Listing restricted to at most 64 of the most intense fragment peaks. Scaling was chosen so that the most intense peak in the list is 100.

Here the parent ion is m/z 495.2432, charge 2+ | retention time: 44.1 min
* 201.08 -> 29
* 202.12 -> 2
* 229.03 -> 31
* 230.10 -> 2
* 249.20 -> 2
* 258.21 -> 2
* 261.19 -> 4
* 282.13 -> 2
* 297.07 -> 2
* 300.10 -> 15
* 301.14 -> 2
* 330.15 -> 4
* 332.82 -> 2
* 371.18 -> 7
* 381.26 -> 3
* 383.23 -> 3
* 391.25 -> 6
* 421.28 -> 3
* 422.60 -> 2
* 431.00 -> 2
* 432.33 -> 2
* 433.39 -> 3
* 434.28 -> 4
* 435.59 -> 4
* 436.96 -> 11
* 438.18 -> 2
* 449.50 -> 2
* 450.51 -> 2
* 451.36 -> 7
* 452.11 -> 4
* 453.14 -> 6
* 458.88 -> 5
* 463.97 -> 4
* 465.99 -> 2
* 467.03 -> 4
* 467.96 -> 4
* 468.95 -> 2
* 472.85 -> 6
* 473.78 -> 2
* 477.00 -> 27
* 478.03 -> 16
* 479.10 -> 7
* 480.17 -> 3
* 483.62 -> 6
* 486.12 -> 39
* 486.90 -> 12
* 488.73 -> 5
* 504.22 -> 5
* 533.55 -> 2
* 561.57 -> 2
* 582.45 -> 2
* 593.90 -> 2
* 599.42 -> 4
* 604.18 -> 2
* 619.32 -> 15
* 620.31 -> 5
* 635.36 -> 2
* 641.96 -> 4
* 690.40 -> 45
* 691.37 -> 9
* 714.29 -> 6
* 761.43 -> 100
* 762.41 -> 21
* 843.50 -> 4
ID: DLAADLDEK
Conf.: confident, 99%
Alternatives: none close
Calculated monoisotopic mass: 988.4713 Da; Precursor mass error: +0.5 ppm; Intensity explained: 56%; Species: Butyrivibrio fibrisolvens; Neutral mass: 988.472 Da; Order not shown by the fragments: D1-L2, E8-K9
Peak annotations: 391.25 is y3+; 504.22 is y4+; 619.32 is y5+; 690.40 is y6+; 761.43 is y7+; 229.03 is b2+; 300.10 is b3+; 371.18 is b4+; 599.42 is b6+; 714.29 is b7+; 258.21 is y2-H2O+; 282.13 is b3-H2O+; 201.08 is a2+; 620.31 is y5+ iso1; 691.37 is y6+ iso1; 762.41 is y7+ iso1

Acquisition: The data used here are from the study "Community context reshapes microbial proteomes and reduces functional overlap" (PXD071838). Pellets sonicated, supernatant proteins enriched with StrataClean beads; SDS-PAGE lanes cut and in-gel digested (pairwise pellets: S-Trap plus basic pH RP fractionation). C18 nanoLC 100 min gradient, CID on LTQ Orbitrap, Orbitrap Velos Pro or Orbitrap Elite. Digestion was done with trypsin. Tandem mass spectra were obtained by CID. MS2 resolution: low (0.5 m/z tolerance).